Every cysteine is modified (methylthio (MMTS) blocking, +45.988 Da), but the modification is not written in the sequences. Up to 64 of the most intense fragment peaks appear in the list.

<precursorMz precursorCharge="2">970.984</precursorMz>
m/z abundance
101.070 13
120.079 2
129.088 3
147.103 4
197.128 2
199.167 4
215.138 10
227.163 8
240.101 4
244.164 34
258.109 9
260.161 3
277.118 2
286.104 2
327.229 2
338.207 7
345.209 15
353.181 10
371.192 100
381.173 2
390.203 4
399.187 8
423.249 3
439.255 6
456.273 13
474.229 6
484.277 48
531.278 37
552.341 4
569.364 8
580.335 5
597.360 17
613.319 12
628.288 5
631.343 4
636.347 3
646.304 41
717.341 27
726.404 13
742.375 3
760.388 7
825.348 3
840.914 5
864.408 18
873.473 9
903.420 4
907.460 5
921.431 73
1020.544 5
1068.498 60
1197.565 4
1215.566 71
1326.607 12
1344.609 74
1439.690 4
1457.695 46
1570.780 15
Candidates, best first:
1. LEQLLEFFGFAN[+0.9840]GETPK [99%]
Modified residues: deamidation on N12
Molecular formula: C91H133N19O28
Calculated monoisotopic mass: 1939.9567 Da
Intensity explained: 87%
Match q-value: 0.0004
Protein: C-type lectin domain-containing protein (HPBE_LOCUS14505, A0A3P7ZD72)
Location: 281-297
Observed mass: 1939.953 Da
Interpreted peaks: 371.192 is b3+; 1344.609 is y12+; 921.431 is y9+; 1215.566 is y11+; 1068.498 is y10+; 484.277 is b4+; 1457.695 is y13+; 646.304 is y6+; 531.278 is y5+; 244.164 is y2+; 717.341 is y7+; 864.408 is y8+; 597.360 is b5+; 1570.780 is y14+; 345.209 is y3+; 101.070 is imm(Q); 726.404 is b6+; 1326.607 is y12-H2O+; 353.181 is b3-H2O+; 215.138 is a2+; 873.473 is b7+; 258.109 is internal EQ; 569.364 is a5+; 628.288 is y6-H2O+; 840.914 is y15-H2O++; 1020.544 is b8+; 580.335 is b5-NH3+; 903.420 is y9-H2O+; 1197.565 is y11-H2O+; 390.203 is internal LEF; 1439.690 is y13-H2O+; 120.079 is imm(F); 277.118 is internal EF

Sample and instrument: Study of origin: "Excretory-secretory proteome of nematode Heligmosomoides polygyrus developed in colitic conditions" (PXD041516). This one is from Heligmosomoides polygyrus bakeri. The enzyme used for digestion was trypsin. Data were collected on LTQ Orbitrap Elite.